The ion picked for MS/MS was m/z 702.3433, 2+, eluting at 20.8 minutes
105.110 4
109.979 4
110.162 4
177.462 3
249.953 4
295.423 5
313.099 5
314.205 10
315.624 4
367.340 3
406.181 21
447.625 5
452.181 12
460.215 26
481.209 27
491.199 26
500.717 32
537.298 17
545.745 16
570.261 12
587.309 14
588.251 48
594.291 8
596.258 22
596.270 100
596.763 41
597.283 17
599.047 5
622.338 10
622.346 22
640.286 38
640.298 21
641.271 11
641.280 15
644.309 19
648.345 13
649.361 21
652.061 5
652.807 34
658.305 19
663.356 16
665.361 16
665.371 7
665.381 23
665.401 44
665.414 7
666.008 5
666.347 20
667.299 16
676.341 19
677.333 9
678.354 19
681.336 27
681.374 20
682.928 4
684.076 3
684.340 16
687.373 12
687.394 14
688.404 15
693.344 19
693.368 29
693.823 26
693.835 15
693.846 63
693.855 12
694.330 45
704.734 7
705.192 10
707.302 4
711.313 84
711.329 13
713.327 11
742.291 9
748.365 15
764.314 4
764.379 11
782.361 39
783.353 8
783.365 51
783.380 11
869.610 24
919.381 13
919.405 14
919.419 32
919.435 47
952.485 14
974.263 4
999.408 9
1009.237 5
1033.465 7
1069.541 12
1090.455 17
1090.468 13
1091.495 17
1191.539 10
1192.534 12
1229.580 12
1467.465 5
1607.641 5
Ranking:
* VITGNHAAAYAC[Carbamidomethyl]R 99%
Formula: C59H94N20O18S | Error: -3.9 ppm | Intensity explained: 29% | Bond coverage: 11 of 12 | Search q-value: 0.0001 | Taxon: Candidatus Lokiarchaeum | Precursor neutral mass: 1402.672 Da | Stretches of unproven order: A9-Y10
Peaks accounted for: b3+ 314.205, y3+ 406.181, y8++ 460.215, y10++ 545.745, y11++ 596.270, b6+ 622.338, y5+ 640.286, y12-NH3++ 644.309, y12++ 652.807, a7+ 665.371, b7-NH3+ 676.341, precursor-H2O++ 693.344, b7+ 693.368, precursor-NH3++ 693.835, y6+ 711.329, y7+ 782.361, y8+ 919.419, y9+ 1033.465, b11+ 1069.541, y10+ 1090.468, y11+ 1191.539, y11+ iso1 1192.534, b12+ 1229.580

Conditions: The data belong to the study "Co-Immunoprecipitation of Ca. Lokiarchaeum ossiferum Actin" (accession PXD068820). The sample material stems from Candidatus Lokiarchaeum ossiferum. Sample conditions: material: formaldehyde-crosslinked cell lysate; treatment: anti-Lokiactin antibody pull-down; extract: immunoprecipitation, on-bead digest. Digestion: trypsin. Spectra were acquired on timsTOF HT.